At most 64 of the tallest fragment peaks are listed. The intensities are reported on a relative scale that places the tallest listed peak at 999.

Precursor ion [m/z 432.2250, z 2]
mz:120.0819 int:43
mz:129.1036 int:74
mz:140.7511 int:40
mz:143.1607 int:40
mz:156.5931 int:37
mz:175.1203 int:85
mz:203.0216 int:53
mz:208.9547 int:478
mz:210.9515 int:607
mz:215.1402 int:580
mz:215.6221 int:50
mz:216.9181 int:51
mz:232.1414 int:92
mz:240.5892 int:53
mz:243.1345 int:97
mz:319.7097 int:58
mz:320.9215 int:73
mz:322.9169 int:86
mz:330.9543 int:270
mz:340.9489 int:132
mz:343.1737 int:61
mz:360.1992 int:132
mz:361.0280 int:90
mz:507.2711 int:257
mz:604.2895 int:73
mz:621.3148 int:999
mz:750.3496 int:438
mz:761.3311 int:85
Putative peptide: LENFQGR (very high)
Modified residues: none; Chemical formula: C37H58N12O12; Theoretical neutral mass: 862.4297 Da; Error: +6.6 ppm; Share of listed intensity explained: 56%; Cleavages seen: 6 of 6; Measured neutral mass: 862.435 Da
Ions assigned:
  175.12 y1
  232.14 y2
  360.20 y3
  507.27 y4
  621.31 y5
  750.35 y6
  243.13 b2
  343.17 y3-NH3
  604.29 y5-NH3
  215.14 a2
  120.08 imm(F)

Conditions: Organism: Homo sapiens. The fragmentation method was HCD.